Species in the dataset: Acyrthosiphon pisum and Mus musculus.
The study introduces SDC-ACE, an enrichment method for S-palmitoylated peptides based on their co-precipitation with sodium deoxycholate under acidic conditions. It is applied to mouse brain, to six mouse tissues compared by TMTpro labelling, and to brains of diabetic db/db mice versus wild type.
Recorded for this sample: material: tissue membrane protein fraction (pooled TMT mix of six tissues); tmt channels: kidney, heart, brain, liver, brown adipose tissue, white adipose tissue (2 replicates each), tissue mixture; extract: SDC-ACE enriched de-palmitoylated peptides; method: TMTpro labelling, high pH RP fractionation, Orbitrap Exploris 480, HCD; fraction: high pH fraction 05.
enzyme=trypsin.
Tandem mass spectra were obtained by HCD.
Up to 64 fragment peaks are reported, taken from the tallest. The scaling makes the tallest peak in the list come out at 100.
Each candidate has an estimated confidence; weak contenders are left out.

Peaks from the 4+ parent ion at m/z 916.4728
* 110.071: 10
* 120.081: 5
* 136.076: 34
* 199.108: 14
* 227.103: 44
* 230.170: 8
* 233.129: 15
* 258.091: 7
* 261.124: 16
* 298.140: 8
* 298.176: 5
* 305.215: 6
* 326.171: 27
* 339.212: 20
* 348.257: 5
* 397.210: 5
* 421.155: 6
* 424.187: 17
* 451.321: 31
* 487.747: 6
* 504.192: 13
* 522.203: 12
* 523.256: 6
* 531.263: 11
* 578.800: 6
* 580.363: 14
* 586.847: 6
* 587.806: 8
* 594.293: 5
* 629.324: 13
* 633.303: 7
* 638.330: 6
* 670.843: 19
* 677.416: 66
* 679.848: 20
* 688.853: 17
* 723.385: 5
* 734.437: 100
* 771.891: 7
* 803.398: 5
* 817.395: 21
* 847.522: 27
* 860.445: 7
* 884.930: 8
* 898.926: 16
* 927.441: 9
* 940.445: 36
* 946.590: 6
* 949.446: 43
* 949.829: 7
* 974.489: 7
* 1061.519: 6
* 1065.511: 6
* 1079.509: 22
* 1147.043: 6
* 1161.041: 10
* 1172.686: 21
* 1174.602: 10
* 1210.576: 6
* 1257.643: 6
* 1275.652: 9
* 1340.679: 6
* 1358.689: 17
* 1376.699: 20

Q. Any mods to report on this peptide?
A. Yes. Reportable: a TMTpro tag on the N-terminus, carbamidomethylation on C12 and a TMTpro tag on K27.

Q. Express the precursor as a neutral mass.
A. 3661.862 Da, from (m/z − 1.00728) × 4.

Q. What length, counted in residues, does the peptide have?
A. It has 27 residues.

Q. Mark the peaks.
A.
110.07	H immonium
136.08	Y immonium
199.11	TP internal
227.10	PE internal
233.13	PY-CO internal
258.09	PC[+57.0215] internal
261.12	PY internal
298.14	APE internal
305.22	whole tag
326.17	PEV internal
339.21	y3²⁺
397.21	VAPE internal
421.16	PC[+57.0215]Y internal
424.19	PYY internal
451.32	y1
487.75	b6²⁺
522.20	TPC[+57.0215]Y internal
523.26	PYYV internal
531.26	b7²⁺
578.80	b8-H2O²⁺
580.36	y2
586.85	y8²⁺
587.81	b8²⁺
594.29	PYYVA internal
629.32	b9-H2O²⁺
638.33	b9²⁺
677.42	y3
679.85	b10-H2O²⁺
688.85	b10²⁺
723.39	b4
734.44	y4
817.40	b12²⁺
847.52	y5
860.45	b5
898.93	b13²⁺
940.45	b14-H2O²⁺
946.59	y6
949.45	b14²⁺
974.49	b6
1061.52	b7
1079.51	b16²⁺
1161.04	b17²⁺
1172.69	y8
1174.60	b8
1210.58	b18²⁺
1257.64	b9-H2O
1275.65	b9
1358.69	b10-H2O
1376.70	b10

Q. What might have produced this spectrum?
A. [+304.2071]-ETTSHNSLTTPC[+57.0215]YTPYYVAPEVLGPEK[+304.2071]
Reliability: very high
Other possibilities: n/a